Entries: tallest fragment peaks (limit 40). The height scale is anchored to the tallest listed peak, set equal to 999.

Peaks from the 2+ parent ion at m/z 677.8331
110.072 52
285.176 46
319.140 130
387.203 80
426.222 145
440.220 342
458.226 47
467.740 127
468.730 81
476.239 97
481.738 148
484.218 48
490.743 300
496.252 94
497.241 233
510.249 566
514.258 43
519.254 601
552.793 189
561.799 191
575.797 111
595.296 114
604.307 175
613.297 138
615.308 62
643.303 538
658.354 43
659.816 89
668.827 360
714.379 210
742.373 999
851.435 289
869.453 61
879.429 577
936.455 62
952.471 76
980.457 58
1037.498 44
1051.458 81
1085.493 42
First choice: LRDEEVHTGLGE [99%]
PTMs: none; Matched intensity: 80%; Backbone bonds with an ion: 8 of 11; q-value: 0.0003; Protein: Serpin H1 (Serpinh1, P19324); Position in protein: 101-112; Taxon: Mus musculus; Cleavage: one end was not made by the enzyme; Order taken from the database: L1-E4
Peak assignments: 110.072 [imm H], 440.220 [b7²⁺], 458.226 [y5-H2O], 476.239 [y5], 481.738 [b8-H2O²⁺], 490.743 [b8²⁺], 496.252 [b4-H2O], 497.241 [b4-NH3], 510.249 [b9-H2O²⁺], 514.258 [b4], 519.254 [b9²⁺], 575.797 [b10²⁺], 595.296 [b11-H2O²⁺], 604.307 [b11²⁺], 613.297 [y6], 615.308 [a5], 643.303 [b5], 668.827 [p-H2O²⁺], 714.379 [a6], 742.373 [b6], 851.435 [a7], 879.429 [b7], 1037.498 [b9]

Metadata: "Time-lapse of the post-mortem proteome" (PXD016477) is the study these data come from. The material is from Mus musculus. Recorded for this sample: strain: CBB6F1; material: mandible (dentary); genotype: wild type; treatment: post-mortem at 21 °C; time: 24 h post-mortem. Enzyme: trypsin. Data were collected on Q Exactive.